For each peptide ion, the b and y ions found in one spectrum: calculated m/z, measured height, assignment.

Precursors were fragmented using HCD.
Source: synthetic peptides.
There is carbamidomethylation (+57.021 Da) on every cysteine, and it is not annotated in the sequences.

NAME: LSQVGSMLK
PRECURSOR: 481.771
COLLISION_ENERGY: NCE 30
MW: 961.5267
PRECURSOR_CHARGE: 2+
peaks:
(147.113,24) (y1)
(201.123,25) (b2)
(260.197,16) (y2)
(329.182,11) (b3)
(381.713,6) (y7 2+)
(391.237,12) (y3)
(425.229,4) (y8 2+)
(428.250,3) (b4)
(478.269,9) (y4)
(535.291,85) (y5)
(634.359,80) (y6)
(703.344,3) (b7)
(762.418,39) (y7)
(849.450,100) (y8)
$$$$

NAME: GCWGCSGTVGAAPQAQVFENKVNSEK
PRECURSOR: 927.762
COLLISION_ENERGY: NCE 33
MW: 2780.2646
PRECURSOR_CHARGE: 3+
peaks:
(147.113,15) (y1)
(218.059,61) (b2)
(363.187,19) (y3)
(404.139,29) (b3)
(461.160,13) (b4)
(477.230,39) (y4)
(547.777,9) (y9 2+)
(576.299,22) (y5)
(597.312,4) (y10 2+)
(621.191,6) (b5)
(696.859,9) (y12 2+)
(704.394,13) (y6)
(809.415,100) (y14 2+)
(818.437,29) (y7)
(844.934,23) (y15 2+)
(908.963,23) (y17 2+)
(958.497,12) (y18 2+)
(1037.532,6) (y20 2+)
(1081.048,5) (y21 2+)
(1094.548,56) (y9)
(1164.456,4) (b12)
(1189.574,8) (y23 2+)
(1193.616,30) (y10)
(1321.675,21) (y11)
(1392.712,23) (y12)
(1617.823,44) (y14)
(1688.860,9) (y15)
(1816.919,5) (y17)
$$$$

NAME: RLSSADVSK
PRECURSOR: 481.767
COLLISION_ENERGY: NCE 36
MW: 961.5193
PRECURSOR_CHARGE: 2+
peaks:
(147.113,19) (y1)
(234.145,26) (y2)
(333.213,5) (y3)
(515.294,4) (b5)
(630.321,100) (b6)
(729.389,12) (b7)
$$$$